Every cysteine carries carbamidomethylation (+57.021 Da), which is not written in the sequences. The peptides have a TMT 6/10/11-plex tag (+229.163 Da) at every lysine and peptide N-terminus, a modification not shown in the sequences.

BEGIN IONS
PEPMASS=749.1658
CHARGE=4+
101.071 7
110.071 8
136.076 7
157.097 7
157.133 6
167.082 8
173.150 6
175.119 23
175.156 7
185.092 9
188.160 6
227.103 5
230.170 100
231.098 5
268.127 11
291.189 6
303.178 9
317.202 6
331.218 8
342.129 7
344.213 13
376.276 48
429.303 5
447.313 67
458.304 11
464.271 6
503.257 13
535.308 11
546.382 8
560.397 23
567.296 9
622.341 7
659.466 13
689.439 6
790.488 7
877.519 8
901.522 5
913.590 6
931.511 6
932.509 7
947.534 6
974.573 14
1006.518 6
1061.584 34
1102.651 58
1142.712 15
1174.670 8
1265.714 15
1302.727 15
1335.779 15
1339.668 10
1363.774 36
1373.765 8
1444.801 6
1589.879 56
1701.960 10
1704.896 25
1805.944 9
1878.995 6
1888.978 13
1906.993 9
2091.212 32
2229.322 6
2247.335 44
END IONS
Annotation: 376.28: y1 +K, 447.31: y2 +A, 560.40: y3 +L, 689.44: y4 +E, 790.49: y5 +T, 877.52: y6 +S, 974.57: y7 +P, 317.20: b1 +S, 464.27: b2 +F, 535.31: b3 +A, 622.34: b4 +S, 1006.52: b7 +QQQ, 1363.77: b8 +K, 1589.88: b10 +PE, 1704.90: b11 +D, 1805.94: b12 +T, 1906.99: b13 +T, 429.30: y2-H2O, 1888.98: b13-H2O, 1335.78: a8, 1879.00: a13, 342.13: internal PED, 101.07: imm Q, 230.17: intact tag
Candidate sequences:
1) SFASQQQKPEDTTIPSTELAK, 99%
Formula: C123[13C]12H220N29[15N]3O43
Calculated mass: 2992.6326 Da
Cleavages seen: 17 of 20
Source protein: 26S proteasome non-ATPase regulatory subunit 8 (PSMD8, P48556)
Termini: one end was not made by the enzyme
Stretches of unproven order: P9-E10

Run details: Sample: Homo sapiens. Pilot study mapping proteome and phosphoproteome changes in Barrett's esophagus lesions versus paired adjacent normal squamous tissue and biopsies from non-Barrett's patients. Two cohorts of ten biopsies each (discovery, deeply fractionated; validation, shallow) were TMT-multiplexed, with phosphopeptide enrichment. Recorded for this sample: material: esophageal biopsy; multiplexed: Barrett's esophagus, paired adjacent normal and non-Barrett's control biopsies. Protease for the digest: trypsin. Instrument of acquisition: Q Exactive HF-X. The software merged each recognised isotope cluster into one peak at charge 1.